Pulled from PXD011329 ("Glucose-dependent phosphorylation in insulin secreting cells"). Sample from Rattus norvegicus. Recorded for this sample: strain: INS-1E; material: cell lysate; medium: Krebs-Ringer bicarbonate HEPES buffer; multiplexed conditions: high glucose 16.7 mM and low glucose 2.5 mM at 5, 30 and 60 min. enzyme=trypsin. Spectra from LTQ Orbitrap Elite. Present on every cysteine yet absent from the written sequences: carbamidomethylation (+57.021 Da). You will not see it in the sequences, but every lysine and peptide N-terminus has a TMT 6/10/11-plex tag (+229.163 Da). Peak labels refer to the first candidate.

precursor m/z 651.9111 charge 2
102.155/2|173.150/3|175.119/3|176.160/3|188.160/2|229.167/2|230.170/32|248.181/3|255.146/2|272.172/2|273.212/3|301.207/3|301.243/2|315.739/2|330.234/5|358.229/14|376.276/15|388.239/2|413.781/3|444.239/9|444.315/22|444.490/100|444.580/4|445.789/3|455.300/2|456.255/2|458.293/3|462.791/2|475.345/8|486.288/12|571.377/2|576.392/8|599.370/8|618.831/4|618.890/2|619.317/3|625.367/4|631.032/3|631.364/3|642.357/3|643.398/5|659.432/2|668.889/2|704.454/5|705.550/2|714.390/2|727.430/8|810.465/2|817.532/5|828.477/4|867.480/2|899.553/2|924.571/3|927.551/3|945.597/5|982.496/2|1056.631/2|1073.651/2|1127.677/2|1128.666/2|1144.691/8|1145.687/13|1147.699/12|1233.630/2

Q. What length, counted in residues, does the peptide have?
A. Its length is 7 residues.

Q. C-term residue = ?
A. That is lysine (K).

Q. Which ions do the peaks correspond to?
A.
230.170 → whole tag
330.234 → a1
358.229 → b1
376.276 → y1
458.293 → a2
475.345 → y2
486.288 → b2
571.377 → a3
576.392 → y3
599.370 → b3
643.398 → precursor-NH3^2
704.454 → y4
727.430 → b4
810.465 → b5-H2O
817.532 → y5
828.477 → b5
899.553 → a6
927.551 → b6
945.597 → y6

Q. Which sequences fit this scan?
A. QQLQTVK
Confidence: high, 99%
Other possibilities: -

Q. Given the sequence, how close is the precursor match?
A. The calculated m/z is 651.9109, so the error is +0.3 ppm.

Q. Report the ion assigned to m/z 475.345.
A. Peak m/z 475.345 -> y2: the last 2 residues (VK), charge 1+.

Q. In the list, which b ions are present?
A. b1, b2, b3, b4, b5 and b6.